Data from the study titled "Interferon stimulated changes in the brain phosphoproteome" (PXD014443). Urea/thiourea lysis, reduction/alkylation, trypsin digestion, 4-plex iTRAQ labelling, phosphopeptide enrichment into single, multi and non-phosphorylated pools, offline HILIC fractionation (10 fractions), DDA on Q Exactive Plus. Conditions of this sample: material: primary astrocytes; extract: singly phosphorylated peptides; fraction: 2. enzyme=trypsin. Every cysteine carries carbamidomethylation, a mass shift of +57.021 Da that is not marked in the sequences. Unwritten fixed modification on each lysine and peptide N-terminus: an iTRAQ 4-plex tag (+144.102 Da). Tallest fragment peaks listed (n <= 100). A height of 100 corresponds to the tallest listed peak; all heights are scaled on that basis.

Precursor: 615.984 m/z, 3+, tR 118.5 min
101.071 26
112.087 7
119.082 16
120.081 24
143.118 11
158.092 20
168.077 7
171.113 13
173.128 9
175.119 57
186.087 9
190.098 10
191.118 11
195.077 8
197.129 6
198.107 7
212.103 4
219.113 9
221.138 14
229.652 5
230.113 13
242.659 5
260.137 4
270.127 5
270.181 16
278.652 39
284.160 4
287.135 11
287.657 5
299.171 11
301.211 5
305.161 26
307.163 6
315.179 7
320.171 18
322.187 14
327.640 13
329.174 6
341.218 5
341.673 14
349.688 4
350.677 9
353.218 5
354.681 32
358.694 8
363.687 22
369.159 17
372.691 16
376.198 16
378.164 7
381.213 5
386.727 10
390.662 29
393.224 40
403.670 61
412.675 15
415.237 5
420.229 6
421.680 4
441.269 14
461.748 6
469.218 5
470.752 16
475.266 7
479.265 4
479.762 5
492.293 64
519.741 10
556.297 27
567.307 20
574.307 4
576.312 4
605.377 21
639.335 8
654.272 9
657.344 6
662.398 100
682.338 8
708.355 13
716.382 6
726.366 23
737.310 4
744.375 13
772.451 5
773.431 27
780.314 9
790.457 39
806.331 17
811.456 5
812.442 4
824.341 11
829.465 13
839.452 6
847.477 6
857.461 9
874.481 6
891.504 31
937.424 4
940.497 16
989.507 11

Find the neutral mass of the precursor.
By the relation M = (m/z − 1.00728) × 3, M is 1844.930 Da.

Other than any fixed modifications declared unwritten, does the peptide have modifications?
Yes, this peptide carries phosphorylation on S3.

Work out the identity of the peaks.
101.071  immonium Q
112.087  immonium R-NH3
120.081  immonium F
143.118  internal GI-CO
158.092  y1-NH3
171.113  internal GI
175.119  y1
186.087  internal QG
191.118  internal AF-CO
212.103  internal TQ-H2O
219.113  internal AF
221.138  b3-H3PO4++
230.113  internal TQ
270.127  b3++
270.181  internal GIV
278.652  b4-H3PO4++
287.135  internal TQG
299.171  internal QGI
301.211  b1
305.161  y2-NH3
322.187  y2
327.640  b4++
329.174  b5-H3PO4++
341.218  internal GIVA
369.159  b5-H2O++
372.691  b6-H3PO4++
376.198  y3-NH3
378.164  b5++
393.224  y3
412.675  b6-H2O++
421.680  b6++
441.269  b3-H3PO4
469.218  b7-H2O++
475.266  y4-NH3
479.762  b8-H3PO4++
492.293  y4
519.741  b8-H2O++
556.297  b4-H3PO4
605.377  y5
654.272  b4
657.344  b5-H3PO4
662.398  y6
737.310  b5-H2O
744.375  b6-H3PO4
773.431  y7-NH3
790.457  y7
824.341  b6-H2O
857.461  b7-H3PO4
874.481  y8-NH3
891.504  y8
937.424  b7-H2O

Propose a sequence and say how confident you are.
RAS(+79.97)DTSLTQGIVAFR
Confidence: secure, 99%

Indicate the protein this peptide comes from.
Serine/threonine-protein kinase SIK2 (Sik2, Q8CFH6), residues 585 to 599.